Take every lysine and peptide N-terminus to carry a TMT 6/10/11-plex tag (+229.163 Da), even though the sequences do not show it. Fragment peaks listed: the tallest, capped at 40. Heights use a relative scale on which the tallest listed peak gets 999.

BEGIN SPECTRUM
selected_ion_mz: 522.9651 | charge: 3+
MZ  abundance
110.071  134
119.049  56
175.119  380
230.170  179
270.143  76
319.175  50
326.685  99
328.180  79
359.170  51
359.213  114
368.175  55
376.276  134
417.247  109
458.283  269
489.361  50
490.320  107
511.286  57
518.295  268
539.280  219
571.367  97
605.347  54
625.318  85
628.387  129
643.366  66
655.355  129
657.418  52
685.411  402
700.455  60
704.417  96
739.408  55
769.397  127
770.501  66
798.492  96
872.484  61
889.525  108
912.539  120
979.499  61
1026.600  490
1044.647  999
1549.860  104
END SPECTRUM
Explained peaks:
175.12 → y1
417.25 → y3
518.30 → y4
655.36 → y5
328.18 → y5^2+
769.40 → y6
359.21 → b1
458.28 → b2
571.37 → b3
628.39 → b4
685.41 → b5
798.49 → b6
912.54 → b7
319.18 → y5-H2O^2+
979.50 → y9-NH3
657.42 → a5
770.50 → a6
110.07 → H immonium
230.17 → cleaved tag
Interpretation: EVIGGINHTLER
Posterior probability: 0.99
PTMs: only the fixed ones
Share of listed intensity explained: 48%
Order not fixed by the main ion series: L10-E11

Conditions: The origin of the sample is Canis lupus familiaris. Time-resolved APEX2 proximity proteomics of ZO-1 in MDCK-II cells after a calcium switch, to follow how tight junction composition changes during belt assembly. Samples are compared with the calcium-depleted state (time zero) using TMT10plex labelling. Conditions of this sample: strain: MDCK-II. Proteolytic enzyme: trypsin. Mass spectrometer used: Orbitrap Fusion Lumos.